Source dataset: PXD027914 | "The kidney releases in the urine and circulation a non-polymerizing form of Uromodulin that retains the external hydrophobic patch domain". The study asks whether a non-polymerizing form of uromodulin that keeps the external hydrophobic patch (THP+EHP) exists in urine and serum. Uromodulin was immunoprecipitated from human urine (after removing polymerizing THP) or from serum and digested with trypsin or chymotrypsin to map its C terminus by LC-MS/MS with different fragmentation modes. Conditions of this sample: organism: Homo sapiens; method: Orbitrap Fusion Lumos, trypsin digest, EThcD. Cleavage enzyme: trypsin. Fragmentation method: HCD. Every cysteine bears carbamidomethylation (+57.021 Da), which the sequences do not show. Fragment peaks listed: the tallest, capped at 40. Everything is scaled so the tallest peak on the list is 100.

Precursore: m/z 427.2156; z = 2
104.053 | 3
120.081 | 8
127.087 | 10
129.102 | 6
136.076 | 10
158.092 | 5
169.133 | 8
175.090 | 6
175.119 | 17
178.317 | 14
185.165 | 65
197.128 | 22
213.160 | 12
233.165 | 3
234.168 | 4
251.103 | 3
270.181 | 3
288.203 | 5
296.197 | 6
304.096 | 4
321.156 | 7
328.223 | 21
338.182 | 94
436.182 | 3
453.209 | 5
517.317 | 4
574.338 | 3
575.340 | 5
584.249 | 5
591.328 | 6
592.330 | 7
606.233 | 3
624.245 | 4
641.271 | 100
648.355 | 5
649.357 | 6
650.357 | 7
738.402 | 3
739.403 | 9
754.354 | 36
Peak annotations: [(104.053, "imm. M"), (136.076, "imm. Y"), (158.092, "y1-NH3"), (175.119, "y1"), (185.165, "a2"), (213.160, "b2"), (270.181, "b3"), (304.096, "internal GMD"), (321.156, "y2-NH3"), (338.182, "y2"), (436.182, "y3-NH3"), (453.209, "y3"), (584.249, "y4"), (624.245, "y5-NH3"), (641.271, "y5"), (754.354, "y6")]
Possible identities:
1) VLGMDYR - 0.99
Modifications: none; Theoretical neutral mass: 852.4164 Da; Intensity explained: 68%; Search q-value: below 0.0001